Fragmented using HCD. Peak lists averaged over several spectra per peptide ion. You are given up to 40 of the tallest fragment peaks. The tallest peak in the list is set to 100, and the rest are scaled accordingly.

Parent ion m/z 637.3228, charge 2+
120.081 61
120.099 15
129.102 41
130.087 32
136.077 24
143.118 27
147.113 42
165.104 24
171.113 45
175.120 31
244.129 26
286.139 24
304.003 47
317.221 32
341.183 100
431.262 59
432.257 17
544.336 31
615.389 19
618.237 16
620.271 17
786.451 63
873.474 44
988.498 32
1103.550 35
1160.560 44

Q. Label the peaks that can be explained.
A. y1 +K = 147.113 | y3 +GI = 317.221 | y4 +N = 431.262 | y5 +I = 544.336 | y6 +A = 615.389 | y8 +GN = 786.451 | y9 +S = 873.474 | y10 +D = 988.498 | y11 +D = 1103.550 | y12 +G = 1160.560 | b2 +LG = 171.113 | b3 +D = 286.139 | y1-H2O = 129.102 | y1-NH3 = 130.087 | a2 = 143.118

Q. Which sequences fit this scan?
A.
1) LGDDSGNAINGIK: 99%

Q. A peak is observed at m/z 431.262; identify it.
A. Peak m/z 431.262 -> y4: the last 4 residues (NGIK), charge 1+.